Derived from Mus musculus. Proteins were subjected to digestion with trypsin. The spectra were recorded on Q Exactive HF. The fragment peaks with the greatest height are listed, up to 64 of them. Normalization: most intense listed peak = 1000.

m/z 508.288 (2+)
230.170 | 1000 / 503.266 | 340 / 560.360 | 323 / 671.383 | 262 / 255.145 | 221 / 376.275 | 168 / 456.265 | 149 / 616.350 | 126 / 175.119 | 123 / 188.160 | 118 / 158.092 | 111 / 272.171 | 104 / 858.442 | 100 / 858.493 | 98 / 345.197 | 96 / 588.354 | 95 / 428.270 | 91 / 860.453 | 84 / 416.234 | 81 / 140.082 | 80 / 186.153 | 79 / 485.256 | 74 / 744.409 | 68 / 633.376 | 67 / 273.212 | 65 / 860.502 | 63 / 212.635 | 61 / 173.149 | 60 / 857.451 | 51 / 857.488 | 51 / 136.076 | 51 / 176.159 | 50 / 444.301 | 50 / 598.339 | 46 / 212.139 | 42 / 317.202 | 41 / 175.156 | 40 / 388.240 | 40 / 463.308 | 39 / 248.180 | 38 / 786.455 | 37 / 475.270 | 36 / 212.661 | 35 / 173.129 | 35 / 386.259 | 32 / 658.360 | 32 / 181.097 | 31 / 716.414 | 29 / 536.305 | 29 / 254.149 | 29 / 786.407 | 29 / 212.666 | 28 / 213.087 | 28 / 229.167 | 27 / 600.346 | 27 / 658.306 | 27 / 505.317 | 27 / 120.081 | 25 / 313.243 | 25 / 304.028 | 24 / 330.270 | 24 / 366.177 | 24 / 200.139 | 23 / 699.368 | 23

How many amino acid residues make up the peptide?
It contains 7 residues.

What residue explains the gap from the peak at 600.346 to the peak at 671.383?
The residue mass of alanine (A) is 71.037, which matches the gap of 71.037.

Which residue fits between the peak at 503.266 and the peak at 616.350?
They sit 113.084 apart, and that matches leucine or isoleucine (L/I) (residue mass 113.084).

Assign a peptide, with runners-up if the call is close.
1. [TMT6plex]-DASLQPR, 99%

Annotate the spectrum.
cleaved tag at 230.170 | b3 at 503.266 | y6 at 671.383 | y2-NH3 at 255.145 | b4 at 616.350 | y1 at 175.119 | y1-NH3 at 158.092 | y2 at 272.171 | b1 at 345.197 | a4 at 588.354 | b2 at 416.234 | b3-H2O at 485.256 | b5 at 744.409 | b4-H2O at 598.339 | a1 at 317.202 | a2 at 388.240 | a3 at 475.270 | a5 at 716.414 | y5 at 600.346

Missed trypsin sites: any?
Count: 0.

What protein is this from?
E3 ubiquitin-protein ligase RNF114 (Rnf114, Q9ET26), residues 128 to 134.

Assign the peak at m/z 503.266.
For m/z 503.266, the assignment is b3: the first 3 residues (DAS), charge 1+.